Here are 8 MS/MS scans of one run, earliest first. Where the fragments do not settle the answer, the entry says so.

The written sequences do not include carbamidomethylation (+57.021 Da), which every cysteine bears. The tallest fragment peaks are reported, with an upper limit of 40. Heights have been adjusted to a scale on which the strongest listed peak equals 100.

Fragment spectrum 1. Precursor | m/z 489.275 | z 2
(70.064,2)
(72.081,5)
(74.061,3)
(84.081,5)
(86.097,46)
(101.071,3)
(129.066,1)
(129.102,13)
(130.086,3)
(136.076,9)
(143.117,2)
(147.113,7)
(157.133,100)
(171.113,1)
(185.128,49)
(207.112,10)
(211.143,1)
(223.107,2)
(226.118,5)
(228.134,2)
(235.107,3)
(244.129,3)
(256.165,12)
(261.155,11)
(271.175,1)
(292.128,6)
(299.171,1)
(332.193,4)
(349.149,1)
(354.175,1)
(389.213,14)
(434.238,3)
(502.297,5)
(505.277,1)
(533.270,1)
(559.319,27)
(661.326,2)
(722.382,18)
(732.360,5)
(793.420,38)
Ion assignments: 147.113 [y1 +K] | 261.155 [y2 +N] | 332.193 [y3 +A] | 389.213 [y4 +G] | 502.297 [y5 +L] | 559.319 [y6 +G] | 722.382 [y7 +Y] | 793.420 [y8 +A] | 185.128 [b2 +AI] | 256.165 [b3 +A] | 129.102 [y1-H2O] | 130.086 [y1-NH3] | 244.129 [y2-NH3] | 157.133 [a2] | 101.071 [int GA-CO] | 129.066 [int GA] | 143.117 [int GL-CO] | 171.113 [int GL] | 207.112 [int AY-CO] | 228.134 [int GLG] | 235.107 [int AY] | 292.128 [int AYG] | 299.171 [int GLGA] | 84.081 [immonium K-NH3] | 86.097 [immonium L/I] | 136.076 [immonium Y]
Ranking:
1) AIAYGLGANK (confidence 99%)

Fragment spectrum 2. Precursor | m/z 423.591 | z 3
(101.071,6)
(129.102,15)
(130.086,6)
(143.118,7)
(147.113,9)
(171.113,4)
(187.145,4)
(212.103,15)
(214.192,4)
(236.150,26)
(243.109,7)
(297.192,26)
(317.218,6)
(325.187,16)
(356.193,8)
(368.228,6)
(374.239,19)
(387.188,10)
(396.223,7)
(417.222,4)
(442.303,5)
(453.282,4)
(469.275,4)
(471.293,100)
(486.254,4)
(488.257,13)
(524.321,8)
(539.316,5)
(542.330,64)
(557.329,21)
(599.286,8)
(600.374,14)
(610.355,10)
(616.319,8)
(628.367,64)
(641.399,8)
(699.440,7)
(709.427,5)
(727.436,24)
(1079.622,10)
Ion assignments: 147.113 [y1 +K] | 317.218 [y3 +GI] | 374.239 [y4 +G] | 471.293 [y5 +P] | 236.150 [y5++] | 542.330 [y6 +A] | 641.399 [y7 +V] | 442.303 [b4] | 557.329 [b5 +N(deam)] | 628.367 [b6 +A] | 727.436 [b7 +V] | 129.102 [y1-H2O] | 130.086 [y1-NH3] | 539.316 [b5-H2O] | 610.355 [b6-H2O] | 709.427 [b7-H2O] | 214.192 [a2] | 600.374 [a6] | 699.440 [a7] | 143.118 [int AV-CO] | 171.113 [int AV] | 212.103 [int PGG] | 325.187 [int VAPG] | 387.188 [int TVN(deam)A]
Ranking:
1) KITVN(deam)AVAPGGIK (confidence 99%)

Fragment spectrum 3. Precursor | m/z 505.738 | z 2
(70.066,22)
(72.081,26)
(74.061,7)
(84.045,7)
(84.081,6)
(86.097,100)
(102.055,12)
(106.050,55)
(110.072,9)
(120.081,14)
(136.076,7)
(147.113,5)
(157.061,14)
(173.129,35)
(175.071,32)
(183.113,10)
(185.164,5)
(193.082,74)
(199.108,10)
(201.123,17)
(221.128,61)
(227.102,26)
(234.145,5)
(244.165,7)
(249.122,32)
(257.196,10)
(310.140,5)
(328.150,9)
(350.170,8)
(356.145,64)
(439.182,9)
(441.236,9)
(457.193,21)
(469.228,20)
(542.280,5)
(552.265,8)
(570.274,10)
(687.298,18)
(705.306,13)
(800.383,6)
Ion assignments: 106.050 [y1 +S] | 193.082 [y2 +S] | 249.122 [b2 +TF] | 350.170 [b3 +T] | 705.306 [b6 +PEE] | 175.071 [y2-H2O] | 687.298 [b6-H2O] | 800.383 [b7-H2O] | 74.061 [a1] | 221.128 [a2] | 173.129 [int IS-CO] | 183.113 [int IS-H2O] | 199.108 [int TP] | 201.123 [int IS] | 227.102 [int PE] | 310.140 [int TPE-H2O] | 328.150 [int TPE] | 356.145 [int PEE] | 457.193 [int TPEE] | 469.228 [int PEEI] | 70.066 [immonium P] | 84.045 [immonium E-H2O] | 86.097 [immonium L/I] | 102.055 [immonium E] | 120.081 [immonium F]
Ranking:
1) TFTPEEISS (confidence 99%)

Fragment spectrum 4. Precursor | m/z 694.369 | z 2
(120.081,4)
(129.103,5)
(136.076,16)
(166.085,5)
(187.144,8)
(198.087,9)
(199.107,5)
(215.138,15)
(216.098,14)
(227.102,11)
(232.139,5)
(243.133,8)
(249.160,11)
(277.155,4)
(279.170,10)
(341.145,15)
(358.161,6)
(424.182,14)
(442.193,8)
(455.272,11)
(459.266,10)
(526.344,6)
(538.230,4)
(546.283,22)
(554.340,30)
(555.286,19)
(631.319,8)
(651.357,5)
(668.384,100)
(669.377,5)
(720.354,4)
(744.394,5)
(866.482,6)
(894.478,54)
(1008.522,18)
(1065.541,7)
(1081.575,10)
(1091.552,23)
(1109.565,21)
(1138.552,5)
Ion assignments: 166.085 [y1 +F] | 279.170 [y2 +L] | 720.354 [y6] | 455.272 [b4] | 554.340 [b5 +V] | 668.384 [b6 +N] | 894.478 [b8 +PE] | 1008.522 [b9 +N] | 1109.565 [b10 +T] | 555.286 [b10++] | 651.357 [b6-NH3] | 1091.552 [b10-H2O] | 546.283 [b10-H2O++] | 526.344 [a5] | 866.482 [a8] | 1081.575 [a10] | 187.144 [int TL-CO] | 198.087 [int NT-H2O] | 199.107 [int PE-CO] | 215.138 [int TL] | 216.098 [int NT] | 227.102 [int PE] | 341.145 [int NPE] | 442.193 [int PENT] | 120.081 [immonium F]
Ranking:
1) RQAVVNPENTLF (confidence 99%)

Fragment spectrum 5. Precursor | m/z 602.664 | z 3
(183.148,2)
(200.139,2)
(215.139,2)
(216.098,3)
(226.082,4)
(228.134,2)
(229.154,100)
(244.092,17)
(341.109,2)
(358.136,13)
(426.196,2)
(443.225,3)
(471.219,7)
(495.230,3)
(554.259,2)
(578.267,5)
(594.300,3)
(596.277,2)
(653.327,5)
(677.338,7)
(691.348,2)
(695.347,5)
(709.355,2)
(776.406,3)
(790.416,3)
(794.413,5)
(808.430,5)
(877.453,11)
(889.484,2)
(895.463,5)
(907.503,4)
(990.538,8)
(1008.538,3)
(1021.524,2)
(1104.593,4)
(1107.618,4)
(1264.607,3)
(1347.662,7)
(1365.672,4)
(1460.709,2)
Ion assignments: 229.154 [y2 +PL] | 244.092 [b2 +NE] | 358.136 [b3 +N] | 471.219 [b4 +I] | 1365.672 [b14] | 226.082 [b2-H2O] | 341.109 [b3-NH3] | 554.259 [b5-H2O] | 653.327 [b6-H2O] | 1347.662 [b14-H2O] | 216.098 [a2] | 443.225 [a4] | 200.139 [int NI-CO] | 215.139 [int IT] | 228.134 [int NI]
Ranking:
1) NENITVVGGHSGVTIVPL (confidence 90%)

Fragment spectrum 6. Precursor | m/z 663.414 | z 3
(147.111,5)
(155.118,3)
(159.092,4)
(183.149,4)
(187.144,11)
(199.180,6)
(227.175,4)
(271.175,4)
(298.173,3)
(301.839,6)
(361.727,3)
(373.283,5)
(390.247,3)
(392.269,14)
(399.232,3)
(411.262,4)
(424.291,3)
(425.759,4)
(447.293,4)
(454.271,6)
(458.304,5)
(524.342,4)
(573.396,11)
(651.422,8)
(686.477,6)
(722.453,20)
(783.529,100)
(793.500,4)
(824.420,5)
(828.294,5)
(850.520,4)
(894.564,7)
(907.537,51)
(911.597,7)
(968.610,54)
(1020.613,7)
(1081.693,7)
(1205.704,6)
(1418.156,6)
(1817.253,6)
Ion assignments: 147.111 [y1 +K] | 373.283 [y3 +LL] | 187.144 [y3++] | 573.396 [y5 +SL] | 686.477 [y6 +L] | 783.529 [y7 +P] | 392.269 [y7++] | 911.597 [y8 +Q] | 968.610 [y9 +G] | 1081.693 [y10 +I] | 424.291 [b4] | 651.422 [b7 +VAG] | 722.453 [b8 +A] | 361.727 [b8++] | 793.500 [b9 +A] | 850.520 [b10 +G] | 425.759 [b10++] | 907.537 [b11 +G] | 454.271 [b11++] | 1020.613 [b12 +I] | 1205.704 [b14 +GQ] | 894.564 [y8-NH3] | 447.293 [y8-H2O++] | 199.180 [int LL-CO] | 227.175 [int LL] | 298.173 [int PLS] | 411.262 [int PLSL] | 524.342 [int PLSLL]
Ranking:
1) (+26)-VKAVVAGAAGGIGQPLSLLLK (confidence 85%)
2) other (confidence 15%)

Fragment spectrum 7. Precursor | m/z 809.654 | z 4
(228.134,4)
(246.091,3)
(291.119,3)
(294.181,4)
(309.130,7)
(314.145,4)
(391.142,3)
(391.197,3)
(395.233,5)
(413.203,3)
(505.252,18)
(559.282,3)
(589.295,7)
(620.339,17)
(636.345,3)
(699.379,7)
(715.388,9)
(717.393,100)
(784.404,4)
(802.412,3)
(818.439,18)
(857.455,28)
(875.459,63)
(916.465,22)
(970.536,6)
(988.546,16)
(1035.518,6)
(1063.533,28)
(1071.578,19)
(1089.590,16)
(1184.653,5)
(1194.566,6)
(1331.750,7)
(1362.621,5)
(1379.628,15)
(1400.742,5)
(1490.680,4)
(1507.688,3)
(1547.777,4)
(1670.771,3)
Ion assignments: 294.181 [y2 +FK] | 395.233 [y3 +T] | 620.339 [y5 +PQ] | 717.393 [y6 +P] | 818.439 [y7 +T] | 875.459 [y8 +G] | 988.546 [y9 +L] | 1089.590 [y10 +T] | 309.130 [b3 +GNH] | 505.252 [b5 +PV] | 715.388 [b7 +PI] | 802.412 [b8 +S] | 916.465 [b9 +N] | 1063.533 [b10 +F] | 1194.566 [b11 +M] | 1670.771 [b15] | 699.379 [y6-H2O] | 857.455 [y8-H2O] | 970.536 [y9-H2O] | 1071.578 [y10-H2O] | 1184.653 [y11-H2O] | 1400.742 [y13-H2O] | 291.119 [b3-H2O] | 784.404 [b8-H2O] | 1362.621 [b13-NH3] | 1490.680 [b14-NH3] | 246.091 [int MN] | 314.145 [int NAQ] | 559.282 [int PISNF]
Ranking:
1) GNHPVPISNFMNAQYFSEITLGTPPQTFK (confidence 99%)

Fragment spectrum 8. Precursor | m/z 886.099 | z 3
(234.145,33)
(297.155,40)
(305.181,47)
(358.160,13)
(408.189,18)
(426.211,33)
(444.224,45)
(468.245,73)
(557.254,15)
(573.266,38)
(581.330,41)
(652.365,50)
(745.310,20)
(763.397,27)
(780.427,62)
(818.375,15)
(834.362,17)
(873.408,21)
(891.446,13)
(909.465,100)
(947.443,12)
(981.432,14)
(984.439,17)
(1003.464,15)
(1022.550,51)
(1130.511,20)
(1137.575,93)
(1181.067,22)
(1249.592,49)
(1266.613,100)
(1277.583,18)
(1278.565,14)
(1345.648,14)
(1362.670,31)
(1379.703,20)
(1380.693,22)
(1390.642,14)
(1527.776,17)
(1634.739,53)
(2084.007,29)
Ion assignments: 234.145 [y2 +SK] | 305.181 [y3 +A] | 468.245 [y4 +Y] | 581.330 [y5 +L] | 652.365 [y6 +A] | 780.427 [y7 +Q] | 909.465 [y8 +E] | 1022.550 [y9 +L] | 1137.575 [y10 +D] | 1266.613 [y11 +E] | 1379.703 [y12 +L] | 2084.007 [y18] | 297.155 [b3 +AN(-nh3)K] | 444.224 [b4 +F] | 573.266 [b5 +E] | 745.310 [b7 +GD] | 873.408 [b8 +K] | 1130.511 [b10 +EQ] | 1277.583 [b11 +F] | 1634.739 [b14 +LED] | 763.397 [y7-NH3] | 1249.592 [y11-NH3] | 1362.670 [y12-NH3] | 426.211 [b4-H2O] | 984.439 [b9-H2O] | 358.160 [int LED]
Ranking:
1) AN(-nh3)KFEGDKEQFLEDLEQALYASK (confidence 70%)
2) other (confidence 30%)

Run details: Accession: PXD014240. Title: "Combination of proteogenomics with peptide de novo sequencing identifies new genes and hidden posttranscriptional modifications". The analysed material came from Sordaria macrospora. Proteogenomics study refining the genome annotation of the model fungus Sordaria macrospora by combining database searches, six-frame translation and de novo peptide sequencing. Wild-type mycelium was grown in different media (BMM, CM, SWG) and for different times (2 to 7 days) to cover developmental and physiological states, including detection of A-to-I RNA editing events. Recorded for this sample: strain: R19027 (wild type); genotype: wild type; genome: PRJNA391581; material: mycelium; time: 7 days; medium: BMM liquid medium; method: trypsin digestion, pH 8. The digesting enzyme was trypsin.